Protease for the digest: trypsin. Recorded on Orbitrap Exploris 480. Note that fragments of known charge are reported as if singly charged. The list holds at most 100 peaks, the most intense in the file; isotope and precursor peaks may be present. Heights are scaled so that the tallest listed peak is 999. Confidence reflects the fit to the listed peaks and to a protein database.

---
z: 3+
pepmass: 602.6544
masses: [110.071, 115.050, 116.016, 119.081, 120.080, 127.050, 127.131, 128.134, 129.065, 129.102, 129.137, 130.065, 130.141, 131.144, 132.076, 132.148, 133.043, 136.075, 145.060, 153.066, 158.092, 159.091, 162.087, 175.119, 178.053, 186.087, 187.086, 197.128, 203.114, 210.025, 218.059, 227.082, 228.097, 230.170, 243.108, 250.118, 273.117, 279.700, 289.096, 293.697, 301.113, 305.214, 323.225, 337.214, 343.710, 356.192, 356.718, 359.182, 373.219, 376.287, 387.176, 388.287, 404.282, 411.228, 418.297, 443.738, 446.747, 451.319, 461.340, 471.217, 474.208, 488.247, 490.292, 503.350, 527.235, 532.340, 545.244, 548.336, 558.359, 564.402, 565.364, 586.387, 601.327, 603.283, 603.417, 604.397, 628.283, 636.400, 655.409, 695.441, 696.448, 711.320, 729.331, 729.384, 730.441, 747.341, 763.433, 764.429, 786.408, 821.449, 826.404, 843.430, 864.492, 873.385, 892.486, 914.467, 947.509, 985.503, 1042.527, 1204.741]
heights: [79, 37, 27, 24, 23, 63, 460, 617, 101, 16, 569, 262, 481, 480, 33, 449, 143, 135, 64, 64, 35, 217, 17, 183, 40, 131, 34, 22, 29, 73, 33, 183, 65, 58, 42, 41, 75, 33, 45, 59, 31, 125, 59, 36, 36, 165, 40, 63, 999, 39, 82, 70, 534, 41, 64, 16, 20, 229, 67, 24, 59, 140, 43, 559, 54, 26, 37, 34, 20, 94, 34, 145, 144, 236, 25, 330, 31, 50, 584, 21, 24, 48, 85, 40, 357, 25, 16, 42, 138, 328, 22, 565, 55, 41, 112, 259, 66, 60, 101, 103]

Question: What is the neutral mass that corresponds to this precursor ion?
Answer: 1804.941 Da, the result of (m/z minus 1.00728) times 3.

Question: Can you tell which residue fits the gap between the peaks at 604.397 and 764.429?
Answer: Peak-to-peak difference 160.032; matches cysteine (C) with carbamidomethylation, residue mass 160.031.

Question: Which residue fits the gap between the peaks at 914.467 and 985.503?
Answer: The spacing comes out at 71.036. That corresponds to alanine (A), residue mass 71.037.

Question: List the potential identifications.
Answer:
  [TMTpro]-VVTC[Carbamidomethyl]GAAGGQLDPTR (99%)

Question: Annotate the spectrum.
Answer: {"115.050": "int GG", "127.131": "reporter ion", "128.134": "reporter ion", "129.065": "int GA", "129.137": "reporter ion", "130.141": "reporter ion", "131.144": "reporter ion", "132.148": "reporter ion", "133.043": "imm(C(cam))", "158.092": "y1-NH3+", "175.119": "y1+", "186.087": "int GQ", "218.059": "int C[Carbamidomethyl]G", "243.108": "int GGQ", "289.096": "int C[Carbamidomethyl]GA", "305.214": "intact tag", "356.192": "y3-NH3+", "373.219": "y3+", "376.287": "a1+", "404.282": "b1+", "471.217": "y4-NH3+", "488.247": "y4+", "503.350": "b2+", "586.387": "b3-H2O+", "604.397": "b3+", "729.384": "y6+", "764.429": "b4+", "786.408": "y7+", "821.449": "b5+", "826.404": "y8-NH3+", "843.430": "y8+", "864.492": "a6+", "892.486": "b6+", "914.467": "y9+", "985.503": "y10+", "1042.527": "y11+"}

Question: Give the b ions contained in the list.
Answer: b1, b2, b3, b4, b5 and b6.

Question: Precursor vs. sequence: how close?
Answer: Expected m/z 602.6548; deviation -0.7 ppm.